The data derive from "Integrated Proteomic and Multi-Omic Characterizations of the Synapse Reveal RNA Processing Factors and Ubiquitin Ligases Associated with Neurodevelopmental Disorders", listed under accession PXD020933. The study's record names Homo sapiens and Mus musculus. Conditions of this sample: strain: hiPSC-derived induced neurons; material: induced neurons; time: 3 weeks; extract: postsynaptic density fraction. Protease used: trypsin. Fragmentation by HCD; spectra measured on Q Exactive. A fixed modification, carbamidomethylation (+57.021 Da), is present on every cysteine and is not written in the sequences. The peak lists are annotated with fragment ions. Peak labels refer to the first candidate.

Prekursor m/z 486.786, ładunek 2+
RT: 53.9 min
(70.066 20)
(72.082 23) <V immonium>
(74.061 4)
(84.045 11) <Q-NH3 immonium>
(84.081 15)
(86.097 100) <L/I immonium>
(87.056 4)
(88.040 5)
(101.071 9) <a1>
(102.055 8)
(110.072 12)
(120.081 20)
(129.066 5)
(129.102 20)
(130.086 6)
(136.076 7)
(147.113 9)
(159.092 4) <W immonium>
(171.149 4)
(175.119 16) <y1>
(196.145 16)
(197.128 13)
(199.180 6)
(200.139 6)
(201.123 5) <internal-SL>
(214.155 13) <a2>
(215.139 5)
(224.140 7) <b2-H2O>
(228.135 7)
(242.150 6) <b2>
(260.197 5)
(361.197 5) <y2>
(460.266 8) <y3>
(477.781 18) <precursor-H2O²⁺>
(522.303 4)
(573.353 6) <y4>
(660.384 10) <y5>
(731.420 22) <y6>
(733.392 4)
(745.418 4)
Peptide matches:
1) QIASLVWR, very strong
Monoisotopic mass: 971.5553 Da | Share of listed intensity explained: 56% | Bonds covered: 6 of 7 | Precursor neutral mass: 971.557 Da